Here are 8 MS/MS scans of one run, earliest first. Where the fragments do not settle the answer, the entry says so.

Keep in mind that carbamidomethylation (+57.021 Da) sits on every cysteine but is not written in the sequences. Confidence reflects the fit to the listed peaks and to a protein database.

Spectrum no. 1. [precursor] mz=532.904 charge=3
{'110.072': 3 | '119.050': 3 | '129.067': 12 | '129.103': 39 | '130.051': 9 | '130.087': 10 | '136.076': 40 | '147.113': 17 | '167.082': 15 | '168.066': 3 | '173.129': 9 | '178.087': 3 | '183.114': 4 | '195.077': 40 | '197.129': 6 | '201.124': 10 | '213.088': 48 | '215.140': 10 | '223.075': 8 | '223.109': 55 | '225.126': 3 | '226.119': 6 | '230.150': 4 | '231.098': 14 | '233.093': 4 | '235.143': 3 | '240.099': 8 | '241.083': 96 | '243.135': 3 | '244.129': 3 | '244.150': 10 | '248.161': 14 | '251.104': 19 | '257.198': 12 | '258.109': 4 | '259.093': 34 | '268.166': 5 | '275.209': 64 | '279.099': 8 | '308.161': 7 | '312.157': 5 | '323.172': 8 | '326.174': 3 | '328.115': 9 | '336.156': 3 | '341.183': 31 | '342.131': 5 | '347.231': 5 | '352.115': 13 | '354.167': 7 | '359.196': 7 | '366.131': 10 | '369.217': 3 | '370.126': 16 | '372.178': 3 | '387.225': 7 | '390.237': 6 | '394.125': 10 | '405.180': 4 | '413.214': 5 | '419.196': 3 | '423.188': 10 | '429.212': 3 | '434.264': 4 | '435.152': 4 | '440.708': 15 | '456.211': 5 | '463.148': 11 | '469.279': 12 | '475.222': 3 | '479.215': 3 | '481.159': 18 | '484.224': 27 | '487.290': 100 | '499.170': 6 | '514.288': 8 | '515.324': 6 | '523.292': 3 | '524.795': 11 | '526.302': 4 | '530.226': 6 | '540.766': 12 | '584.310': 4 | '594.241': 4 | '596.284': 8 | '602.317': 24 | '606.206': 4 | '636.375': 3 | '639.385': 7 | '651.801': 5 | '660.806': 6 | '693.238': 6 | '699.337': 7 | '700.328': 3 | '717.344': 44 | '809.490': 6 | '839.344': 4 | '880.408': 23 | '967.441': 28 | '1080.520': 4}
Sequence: EEEQ(deam)LSYDDPDKK, 99%
Calculated mass: 1595.6839 Da
Protein match: Intraflagellar transport protein 70B (IFT70B, Q8N4P2)
Annotated peaks: y4 = 487.290, b2-H2O = 241.083, y2 = 275.209, internal SY-CO = 223.109, internal DP = 213.088, y6 = 717.344, Y immonium = 136.076, y1-H2O = 129.103, b2 = 259.093, internal PDK = 341.183, y8 = 967.441, y8^2+ = 484.224, y5 = 602.317, y7 = 880.408, internal SY = 251.104, internal SYDD = 481.159, y1 = 147.113, b3-H2O = 370.126, y7^2+ = 440.708, a2 = 231.098, y4-H2O = 469.279, y2-H2O = 257.198, y9^2+ = 540.766, y4^2+ = 244.150, internal YDD = 394.125, internal LS = 201.124, internal SYD = 366.131, y1-NH3 = 130.087, internal Q(deam)L-CO = 215.140, internal DDP = 328.115, internal LS-CO = 173.129, y10-H2O^2+ = 596.284, internal YD = 279.099, internal EQ(deam)L-H2O = 354.167, y6-H2O = 699.337, y11-H2O^2+ = 660.806, b4-H2O = 499.170, y3 = 390.237, internal DPDK = 456.211, y9 = 1080.520, y5-H2O = 584.310, internal LS-H2O = 183.114, internal SY-H2O = 233.093, y8-H2O^2+ = 475.222, internal Q(deam)L = 243.135, y4-H2O^2+ = 235.143, internal DK = 244.129, internal LSYD = 479.215, internal EQ(deam)L = 372.178

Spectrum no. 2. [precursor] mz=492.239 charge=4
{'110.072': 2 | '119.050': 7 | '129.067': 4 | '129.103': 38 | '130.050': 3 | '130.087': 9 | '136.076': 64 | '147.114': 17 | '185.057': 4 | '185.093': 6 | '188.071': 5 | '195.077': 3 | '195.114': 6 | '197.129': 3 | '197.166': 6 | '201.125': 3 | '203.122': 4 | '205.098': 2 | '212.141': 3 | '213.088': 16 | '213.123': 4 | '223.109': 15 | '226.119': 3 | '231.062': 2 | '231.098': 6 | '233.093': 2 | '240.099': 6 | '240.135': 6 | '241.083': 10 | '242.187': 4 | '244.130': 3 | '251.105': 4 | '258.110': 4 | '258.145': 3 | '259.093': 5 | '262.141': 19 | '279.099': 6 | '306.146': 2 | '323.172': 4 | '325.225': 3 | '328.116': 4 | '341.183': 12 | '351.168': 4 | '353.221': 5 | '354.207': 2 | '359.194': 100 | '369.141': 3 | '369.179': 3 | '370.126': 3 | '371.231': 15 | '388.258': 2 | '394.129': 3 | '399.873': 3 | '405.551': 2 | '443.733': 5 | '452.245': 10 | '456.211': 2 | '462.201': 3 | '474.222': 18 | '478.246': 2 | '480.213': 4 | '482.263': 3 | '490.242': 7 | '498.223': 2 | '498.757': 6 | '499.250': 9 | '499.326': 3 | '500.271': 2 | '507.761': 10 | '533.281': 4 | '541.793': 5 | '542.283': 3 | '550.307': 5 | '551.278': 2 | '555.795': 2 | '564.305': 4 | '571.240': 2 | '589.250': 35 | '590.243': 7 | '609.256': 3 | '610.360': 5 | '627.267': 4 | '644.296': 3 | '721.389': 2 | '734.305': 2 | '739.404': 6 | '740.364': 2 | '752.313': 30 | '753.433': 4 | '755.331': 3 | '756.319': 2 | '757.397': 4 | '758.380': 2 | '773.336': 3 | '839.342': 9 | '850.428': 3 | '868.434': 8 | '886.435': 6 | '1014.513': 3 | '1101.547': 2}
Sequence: KIEKEEEQLSYDDPDK, 99%
Calculated mass: 1964.9215 Da
Protein match: Intraflagellar transport protein 70B (IFT70B, Q8N4P2)
Annotated peaks: y3 = 359.194, Y immonium = 136.076, y1-H2O = 129.103, y5 = 589.250, y6 = 752.313, y2 = 262.141, y4 = 474.222, y1 = 147.114, internal DP = 213.088, internal SY-CO = 223.109, b3 = 371.231, y3-H2O = 341.183, b8^2+ = 507.761, internal EE-H2O = 241.083, y1-NH3 = 130.087, b8-NH3^2+ = 499.250, y7 = 839.342, internal EQ-H2O = 240.099, b6-H2O = 739.404, internal YD = 279.099, internal DP-CO = 185.093, internal EE-CO = 231.098, internal EK-H2O = 240.135, b8-H2O^2+ = 498.757, b3-H2O = 353.221, b5-H2O = 610.360, b7^2+ = 443.733, internal EE = 259.093, b2 = 242.187, internal EQ = 258.110, b9^2+ = 564.305, internal SY = 251.105, internal DDP = 328.116, y2-H2O = 244.130, internal YDD = 394.129, b4 = 499.326, internal LS = 201.125, b8 = 1014.513, internal EK = 258.145, internal IEKE = 500.271, y4-H2O = 456.211, y5-H2O = 571.240, b3-NH3 = 354.207, internal SY-H2O = 233.093, internal DD = 231.062, b10^3+ = 405.551, b9-NH3^2+ = 555.795

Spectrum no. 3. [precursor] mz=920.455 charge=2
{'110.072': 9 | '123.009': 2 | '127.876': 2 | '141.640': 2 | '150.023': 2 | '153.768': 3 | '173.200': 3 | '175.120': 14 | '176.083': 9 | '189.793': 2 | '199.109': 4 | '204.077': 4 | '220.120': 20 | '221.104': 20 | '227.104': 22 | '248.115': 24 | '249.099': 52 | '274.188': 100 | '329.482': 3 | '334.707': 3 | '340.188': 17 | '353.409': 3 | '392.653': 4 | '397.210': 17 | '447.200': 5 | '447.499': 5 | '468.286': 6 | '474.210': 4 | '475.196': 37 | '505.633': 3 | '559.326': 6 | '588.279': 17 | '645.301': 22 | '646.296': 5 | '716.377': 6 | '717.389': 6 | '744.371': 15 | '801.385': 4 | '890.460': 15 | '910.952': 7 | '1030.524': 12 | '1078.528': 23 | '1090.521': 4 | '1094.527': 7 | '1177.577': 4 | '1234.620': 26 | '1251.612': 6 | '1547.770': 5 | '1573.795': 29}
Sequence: QHPELGVGMTTEGIDVR via the M+1 peak, 55% / Q(deam)HPELGVGMTTEGIDVR, 35%
Protein match: Intraflagellar transport protein 70B (IFT70B, Q8N4P2)
Annotated peaks, assuming the first: y2 = 274.188, b2-NH3 = 249.099, b4-NH3 = 475.196, y15 = 1573.795, y12 = 1234.620, b2-H2O = 248.115, y10 = 1078.528, b6-NH3 = 645.301, internal PE = 227.104, b5-NH3 = 588.279, internal PELG = 397.210, internal PEL = 340.188, y8 = 890.460, b7-NH3 = 744.371, y1 = 175.120, H immonium = 110.072, prec-H2O^2+ = 910.952, y5 = 559.326, y11 = 1177.577, b8-NH3 = 801.385, b4-H2O = 474.210, internal PE-CO = 199.109

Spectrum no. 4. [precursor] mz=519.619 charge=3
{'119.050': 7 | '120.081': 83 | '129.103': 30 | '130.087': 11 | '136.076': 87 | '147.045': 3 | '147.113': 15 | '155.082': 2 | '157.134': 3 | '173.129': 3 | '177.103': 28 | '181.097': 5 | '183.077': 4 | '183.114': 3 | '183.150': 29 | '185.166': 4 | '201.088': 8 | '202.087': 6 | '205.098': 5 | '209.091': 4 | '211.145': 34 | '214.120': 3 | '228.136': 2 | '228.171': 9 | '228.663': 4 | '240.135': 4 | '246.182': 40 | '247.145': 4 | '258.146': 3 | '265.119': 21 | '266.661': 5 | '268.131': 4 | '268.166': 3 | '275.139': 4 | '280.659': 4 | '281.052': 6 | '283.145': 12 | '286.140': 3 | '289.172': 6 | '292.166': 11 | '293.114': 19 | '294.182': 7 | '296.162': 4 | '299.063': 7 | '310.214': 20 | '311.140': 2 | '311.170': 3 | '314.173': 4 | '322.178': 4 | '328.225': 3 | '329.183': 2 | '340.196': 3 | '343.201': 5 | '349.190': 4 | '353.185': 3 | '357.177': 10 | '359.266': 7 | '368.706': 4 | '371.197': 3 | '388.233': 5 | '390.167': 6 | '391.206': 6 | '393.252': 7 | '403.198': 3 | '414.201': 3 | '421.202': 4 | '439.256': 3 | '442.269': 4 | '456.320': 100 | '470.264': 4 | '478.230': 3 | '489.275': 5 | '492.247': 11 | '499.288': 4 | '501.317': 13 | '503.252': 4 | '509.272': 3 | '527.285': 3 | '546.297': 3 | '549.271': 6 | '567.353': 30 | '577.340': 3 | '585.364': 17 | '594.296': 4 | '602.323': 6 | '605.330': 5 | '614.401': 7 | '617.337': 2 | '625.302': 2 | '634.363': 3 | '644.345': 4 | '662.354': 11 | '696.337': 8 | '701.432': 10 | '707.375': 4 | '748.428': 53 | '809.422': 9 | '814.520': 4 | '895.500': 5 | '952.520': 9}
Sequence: YKEAIGFYEPIVK, 99%
Calculated mass: 1555.8286 Da
Annotated peaks: y4 = 456.320, Y immonium = 136.076, F immonium = 120.081, y6 = 748.428, y2 = 246.182, internal PI = 211.145, y5-H2O = 567.353, y1-H2O = 129.103, internal PI-CO = 183.150, internal GF-CO = 177.103, internal YE-CO = 265.119, internal PIV = 310.214, internal YE = 293.114, y5 = 585.364, y1 = 147.113, internal FY-CO = 283.145, b6 = 662.354, b4 = 492.247, y1-NH3 = 130.087, b2 = 292.166, y2-H2O = 228.171, b7 = 809.422, y8 = 952.520, internal EA = 201.088, y3 = 359.266, internal YEP = 390.167, y7 = 895.500, b5 = 605.330, internal GF = 205.098, internal KE-H2O = 240.135, internal YEPI = 503.252, internal EAI-H2O = 296.162, y4^2+ = 228.663, internal EA-H2O = 183.077, internal EAI = 314.173, internal KEAI = 442.269, b6-H2O = 644.345, b2-NH3 = 275.139, a5 = 577.340, b8-NH3^2+ = 478.230, internal EPIV = 439.256, b3-H2O = 403.198, a6 = 634.363, internal KE = 258.146, internal KEA-H2O = 311.170, internal KEA = 329.183, internal FY = 311.140

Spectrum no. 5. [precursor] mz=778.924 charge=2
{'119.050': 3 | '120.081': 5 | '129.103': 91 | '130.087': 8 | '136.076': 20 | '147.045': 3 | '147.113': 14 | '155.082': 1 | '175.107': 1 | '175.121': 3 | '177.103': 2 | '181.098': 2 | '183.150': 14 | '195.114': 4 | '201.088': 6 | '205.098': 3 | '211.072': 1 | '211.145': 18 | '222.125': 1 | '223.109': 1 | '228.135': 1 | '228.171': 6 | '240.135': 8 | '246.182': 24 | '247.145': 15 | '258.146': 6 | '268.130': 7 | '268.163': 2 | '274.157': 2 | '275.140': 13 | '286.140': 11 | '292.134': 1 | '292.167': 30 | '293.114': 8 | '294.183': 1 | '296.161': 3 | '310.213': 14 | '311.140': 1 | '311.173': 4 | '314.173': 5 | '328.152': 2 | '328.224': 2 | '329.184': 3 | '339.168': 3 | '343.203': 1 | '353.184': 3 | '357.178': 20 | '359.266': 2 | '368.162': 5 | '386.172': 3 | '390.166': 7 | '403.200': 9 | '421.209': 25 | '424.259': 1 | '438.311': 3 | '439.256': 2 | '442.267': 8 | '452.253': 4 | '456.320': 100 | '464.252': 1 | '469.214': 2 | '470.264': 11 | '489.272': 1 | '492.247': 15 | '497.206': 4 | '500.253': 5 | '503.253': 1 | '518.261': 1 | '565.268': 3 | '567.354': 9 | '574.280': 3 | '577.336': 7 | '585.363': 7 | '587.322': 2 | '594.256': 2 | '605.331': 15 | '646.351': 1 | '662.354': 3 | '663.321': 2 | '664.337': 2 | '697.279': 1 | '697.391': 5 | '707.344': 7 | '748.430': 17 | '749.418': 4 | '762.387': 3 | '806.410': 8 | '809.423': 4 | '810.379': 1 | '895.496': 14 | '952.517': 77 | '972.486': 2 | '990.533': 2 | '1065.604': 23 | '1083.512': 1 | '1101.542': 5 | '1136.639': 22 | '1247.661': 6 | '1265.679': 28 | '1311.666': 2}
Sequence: YKEAIGFYEPIVK, 99%
Calculated mass: 1555.8286 Da
Annotated peaks: y4 = 456.320, y1-H2O = 129.103, y8 = 952.517, b2 = 292.167, y11 = 1265.679, b3 = 421.209, y2 = 246.182, y9 = 1065.604, y10 = 1136.639, Y immonium = 136.076, internal PI = 211.145, y6 = 748.430, b5 = 605.331, b4 = 492.247, y7 = 895.496, y1 = 147.113, internal PI-CO = 183.150, internal PIV = 310.213, b2-NH3 = 275.140, b3-H2O = 403.200, y5-H2O = 567.354, internal KE-H2O = 240.135, y1-NH3 = 130.087, internal KEAI = 442.267, internal YE = 293.114, a5 = 577.336, y5 = 585.363, internal YEP = 390.166, internal EA = 201.088, y2-H2O = 228.171, y11-H2O = 1247.661, internal KE = 258.146, y12^2+ = 697.391, internal EAI = 314.173, internal GFY = 368.162, F immonium = 120.081, internal GFYE = 497.206, internal KEA-H2O = 311.173, b7 = 809.423, y4-H2O = 438.311, internal KEA = 329.184, internal GF = 205.098, b6 = 662.354, internal EAI-H2O = 296.161, b5-H2O = 587.322, b2-H2O = 274.157, b8 = 972.486, internal GF-CO = 177.103, y3 = 359.266, b11 = 1311.666, internal EPIV = 439.256, internal FY = 311.140, internal YEPI = 503.253, a4 = 464.252, b9-H2O = 1083.512

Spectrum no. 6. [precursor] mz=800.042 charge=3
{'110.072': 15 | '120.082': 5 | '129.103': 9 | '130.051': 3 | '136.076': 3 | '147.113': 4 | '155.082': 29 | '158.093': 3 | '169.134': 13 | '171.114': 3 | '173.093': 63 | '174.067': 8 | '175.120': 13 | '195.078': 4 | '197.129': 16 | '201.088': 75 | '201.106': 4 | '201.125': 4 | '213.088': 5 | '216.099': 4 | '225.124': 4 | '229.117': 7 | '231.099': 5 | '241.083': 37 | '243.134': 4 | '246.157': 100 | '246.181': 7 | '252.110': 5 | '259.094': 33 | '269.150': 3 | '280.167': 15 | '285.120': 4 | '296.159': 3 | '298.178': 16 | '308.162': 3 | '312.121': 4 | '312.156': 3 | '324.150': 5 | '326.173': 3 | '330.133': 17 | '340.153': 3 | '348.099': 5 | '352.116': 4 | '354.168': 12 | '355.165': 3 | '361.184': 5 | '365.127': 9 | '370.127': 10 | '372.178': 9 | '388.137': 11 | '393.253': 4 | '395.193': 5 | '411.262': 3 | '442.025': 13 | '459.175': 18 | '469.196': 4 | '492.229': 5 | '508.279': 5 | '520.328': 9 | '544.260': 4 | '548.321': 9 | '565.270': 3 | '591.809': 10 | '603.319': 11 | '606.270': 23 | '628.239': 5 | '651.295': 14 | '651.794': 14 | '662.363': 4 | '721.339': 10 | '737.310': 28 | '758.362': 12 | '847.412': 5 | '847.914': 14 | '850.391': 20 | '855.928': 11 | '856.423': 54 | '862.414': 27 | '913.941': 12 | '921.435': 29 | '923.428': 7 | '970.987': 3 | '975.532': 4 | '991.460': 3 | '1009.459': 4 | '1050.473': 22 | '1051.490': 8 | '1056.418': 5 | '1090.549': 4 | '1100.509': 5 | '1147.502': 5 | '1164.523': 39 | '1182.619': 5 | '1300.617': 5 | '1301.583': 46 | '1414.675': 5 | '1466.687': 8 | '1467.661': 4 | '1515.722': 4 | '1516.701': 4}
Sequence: AEEELDPVTLHNQ(deam)ALMNMDAR, 95%
Calculated mass: 2397.0941 Da
Annotated peaks: y2 = 246.157, b2 = 201.088, a2 = 173.093, y15^2+ = 856.423, y11 = 1301.583, y10 = 1164.523, internal EE-H2O = 241.083, internal EE = 259.094, y8 = 921.435, y6 = 737.310, y5 = 606.270, y9 = 1050.473, y7 = 850.391, b4 = 459.175, b3 = 330.133, internal PV = 197.129, internal PVT = 298.178, internal PVT-H2O = 280.167, H immonium = 110.072, y15-NH3^2+ = 847.914, y11^2+ 13C = 651.794, y11^2+ = 651.295, internal PV-CO = 169.134, y1 = 175.120, internal EEL-H2O = 354.168, y13^2+ = 758.362, y16^2+ = 913.941, internal EEE = 388.137, internal EEE-H2O = 370.127, internal EEL = 372.178, internal PVTLH = 548.321, internal DP = 213.088, internal EE-CO = 231.099, y12 = 1414.675, y4 = 492.229, y3 = 361.184, internal HN = 252.110, y10-NH3 = 1147.502, y15-H2O^2+ = 847.412, y13 = 1515.722, b3-H2O = 312.121, internal EL = 243.134, internal PVTLHN = 662.363, internal EL-H2O = 225.124, internal VT = 201.125, y1-NH3 = 158.093, internal PVTL = 411.262, internal LDP = 326.173, internal DPV = 312.156

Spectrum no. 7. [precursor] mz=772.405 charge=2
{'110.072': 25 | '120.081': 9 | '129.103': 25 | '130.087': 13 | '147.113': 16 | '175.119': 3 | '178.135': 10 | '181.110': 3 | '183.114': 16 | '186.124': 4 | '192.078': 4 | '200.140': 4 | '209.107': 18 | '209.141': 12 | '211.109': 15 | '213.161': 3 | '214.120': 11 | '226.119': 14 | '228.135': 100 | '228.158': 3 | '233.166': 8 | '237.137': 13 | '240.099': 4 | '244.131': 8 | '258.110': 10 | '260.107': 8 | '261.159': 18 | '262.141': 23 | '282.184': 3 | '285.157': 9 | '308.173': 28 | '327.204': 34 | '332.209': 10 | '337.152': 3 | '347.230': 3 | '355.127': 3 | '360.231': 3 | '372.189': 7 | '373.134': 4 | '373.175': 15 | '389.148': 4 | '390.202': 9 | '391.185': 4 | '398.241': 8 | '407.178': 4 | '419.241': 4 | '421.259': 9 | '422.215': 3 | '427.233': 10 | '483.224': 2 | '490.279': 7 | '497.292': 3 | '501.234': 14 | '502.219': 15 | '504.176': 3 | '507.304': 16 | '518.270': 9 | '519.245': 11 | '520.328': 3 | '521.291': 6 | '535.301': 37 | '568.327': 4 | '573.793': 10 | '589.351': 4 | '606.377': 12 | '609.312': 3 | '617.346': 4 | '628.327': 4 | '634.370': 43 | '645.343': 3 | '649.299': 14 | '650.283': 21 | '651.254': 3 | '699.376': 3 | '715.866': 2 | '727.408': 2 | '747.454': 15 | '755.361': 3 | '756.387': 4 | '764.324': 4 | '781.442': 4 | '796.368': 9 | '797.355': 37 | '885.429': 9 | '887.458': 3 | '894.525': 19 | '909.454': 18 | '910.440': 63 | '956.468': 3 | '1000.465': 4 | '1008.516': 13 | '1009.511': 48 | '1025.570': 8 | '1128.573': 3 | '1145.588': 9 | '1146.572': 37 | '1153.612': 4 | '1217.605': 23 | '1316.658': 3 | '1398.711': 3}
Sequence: LNVAHVLFMQEN(deam)K, 90% / LNVAHVLFMQ(deam)ENK, 10%
Calculated mass: 1542.7864 Da
Annotated peaks, assuming the first: b2 = 228.135, y7 = 910.440, y8 = 1009.511, b6 = 634.370, b5 = 535.301, y9 = 1146.572, y6 = 797.355, b3 = 327.204, internal VAH = 308.173, H immonium = 110.072, y1-H2O = 129.103, y10 = 1217.605, y2 = 262.141, y5 = 650.283, b8 = 894.525, internal AH = 209.107, internal LF = 261.159, a5 = 507.304, y1 = 147.113, y4-NH3 = 502.219, b7 = 747.454, y3-H2O = 373.175, b2-NH3 = 211.109, y4-H2O = 501.234, y1-NH3 = 130.087, internal HV = 237.137, internal HV-CO = 209.141, a6 = 606.377, y4 = 519.245, internal NV = 214.120, internal QE = 258.110, y9^2+ = 573.793, internal AHVL = 421.259, F immonium = 120.081, b5-NH3 = 518.270, internal NVA = 285.157, internal MQ = 260.107, y2-H2O = 244.131, internal LF-CO = 233.166, b4 = 398.241, b9 = 1025.570, b10 = 1153.612, internal QE-H2O = 240.099, internal FMQ = 407.178, a2 = 200.140, y3 = 391.185, internal MQE = 389.148, internal NV-CO = 186.124, b6-NH3 = 617.346, internal MQEN(deam) = 504.176, y10^2+ = 609.312, y9-H2O = 1128.573, internal VL = 213.161, internal NVAH = 422.215, internal AH-CO = 181.110, y11 = 1316.658, internal HVLF = 497.292, internal VLF = 360.231, y12^2+ = 715.866

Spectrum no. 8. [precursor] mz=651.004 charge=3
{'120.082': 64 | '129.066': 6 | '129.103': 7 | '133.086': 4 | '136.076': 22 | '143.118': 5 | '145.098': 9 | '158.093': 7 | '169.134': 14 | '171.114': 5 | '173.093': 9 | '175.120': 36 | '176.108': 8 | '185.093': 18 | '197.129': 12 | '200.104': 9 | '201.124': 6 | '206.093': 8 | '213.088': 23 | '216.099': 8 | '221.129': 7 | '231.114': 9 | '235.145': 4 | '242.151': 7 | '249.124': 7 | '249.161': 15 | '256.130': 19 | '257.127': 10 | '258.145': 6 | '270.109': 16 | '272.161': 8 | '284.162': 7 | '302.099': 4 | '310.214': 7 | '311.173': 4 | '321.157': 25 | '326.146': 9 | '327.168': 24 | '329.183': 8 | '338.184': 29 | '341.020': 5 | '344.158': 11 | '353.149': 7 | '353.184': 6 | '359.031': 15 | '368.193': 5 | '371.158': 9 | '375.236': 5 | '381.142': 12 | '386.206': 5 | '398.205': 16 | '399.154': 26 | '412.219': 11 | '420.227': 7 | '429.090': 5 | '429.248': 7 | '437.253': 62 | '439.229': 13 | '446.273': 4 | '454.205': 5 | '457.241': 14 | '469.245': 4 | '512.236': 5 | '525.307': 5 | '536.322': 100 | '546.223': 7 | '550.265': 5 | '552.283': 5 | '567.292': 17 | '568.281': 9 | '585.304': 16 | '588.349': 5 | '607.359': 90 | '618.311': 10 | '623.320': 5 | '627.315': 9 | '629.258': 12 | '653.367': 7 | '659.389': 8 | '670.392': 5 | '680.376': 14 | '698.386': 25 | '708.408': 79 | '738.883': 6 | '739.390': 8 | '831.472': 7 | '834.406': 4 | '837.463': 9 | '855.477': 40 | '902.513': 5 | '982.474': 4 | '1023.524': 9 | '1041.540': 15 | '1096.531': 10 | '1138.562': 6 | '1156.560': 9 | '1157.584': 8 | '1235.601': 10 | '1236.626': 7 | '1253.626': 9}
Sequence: AGLSGAQIPDGEFTAVVYR, 99%
Calculated mass: 1949.9847 Da
Protein match: Intraflagellar transport protein 70B (IFT70B, Q8N4P2)
Annotated peaks: y4 = 536.322, y5 = 607.359, y6 = 708.408, F immonium = 120.082, y3 = 437.253, y7 = 855.477, y1 = 175.120, y2 = 338.184, internal PDGE = 399.154, y2-NH3 = 321.157, b8 = 698.386, internal PD = 213.088, Y immonium = 136.076, internal PD-CO = 185.093, b7-H2O = 567.292, internal PDG = 270.109, b7 = 585.304, y9 = 1041.540, b8-H2O = 680.376, b6 = 457.241, b6-H2O = 439.229, internal SGAQ = 344.158, y11-H2O = 1235.601, b12 = 1096.531, internal GAQ = 257.127, y11-H2O^2+ = 618.311, y7-H2O = 837.463, internal TA-CO = 145.098, y11^2+ = 627.315, internal FT-H2O = 231.114, y10 = 1156.560, internal TA = 173.093, y9-H2O = 1023.524, internal AQ = 200.104, y11 = 1253.626, b4 = 329.183, internal TAV = 272.161, y13-H2O^2+ 13C = 739.390, internal SGA = 216.099, b3 = 242.151, internal FT-CO = 221.129, y1-NH3 = 158.093, a6 = 429.248, y3-NH3 = 420.227, internal PDGEF = 546.223, internal FT = 249.124, internal GLS = 258.145, internal LS = 201.124, b2 = 129.066, y13-H2O^2+ = 738.883, y10-H2O = 1138.562, b5 = 386.206, internal GL-CO = 143.118, a8 = 670.392, b5-H2O = 368.193, internal GL = 171.114, b4-H2O = 311.173, internal DGE = 302.099

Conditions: The sample was obtained from Homo sapiens. Digestion of the proteins employed trypsin. Fragmentation: HCD.